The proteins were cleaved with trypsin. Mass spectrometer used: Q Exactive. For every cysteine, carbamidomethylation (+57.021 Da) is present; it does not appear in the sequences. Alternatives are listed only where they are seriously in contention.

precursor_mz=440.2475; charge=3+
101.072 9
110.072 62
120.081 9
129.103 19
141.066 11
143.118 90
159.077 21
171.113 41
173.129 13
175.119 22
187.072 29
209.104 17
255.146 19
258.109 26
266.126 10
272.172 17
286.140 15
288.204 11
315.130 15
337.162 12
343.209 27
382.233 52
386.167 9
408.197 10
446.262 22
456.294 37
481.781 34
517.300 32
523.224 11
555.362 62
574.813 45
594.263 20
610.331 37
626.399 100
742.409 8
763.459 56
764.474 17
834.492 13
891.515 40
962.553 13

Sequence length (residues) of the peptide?
14 residues in total.

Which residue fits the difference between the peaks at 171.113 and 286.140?
Gap: 115.027 | Match: aspartate (D) | Residue mass: 115.027

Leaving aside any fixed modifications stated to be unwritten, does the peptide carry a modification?
No modification to report.

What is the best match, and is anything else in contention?
VADAAGAHAVIAPR
How sure: confident

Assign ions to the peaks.
ion	m/z
imm. H	110.072
a2	143.118
internal-AD-CO	159.077
b2	171.113
y1	175.119
internal-AD	187.072
internal-AH	209.104
y2-NH3	255.146
internal-ADA	258.109
internal-GAH	266.126
y2	272.172
b3	286.140
internal-DAAG	315.130
internal-AGAH	337.162
y3	343.209
y7²⁺	382.233
y9²⁺	446.262
y4	456.294
y10²⁺	481.781
y11²⁺	517.300
y5	555.362
y12²⁺	574.813
y13²⁺	610.331
y6	626.399
y7	763.459
y8	834.492
y9	891.515
y10	962.553

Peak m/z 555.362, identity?
The ion y5 gives the peak at m/z 555.362; it corresponds to the last 5 residues (VIAPR), charge 1+.

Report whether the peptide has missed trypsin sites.
No.

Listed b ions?
b2 and b3.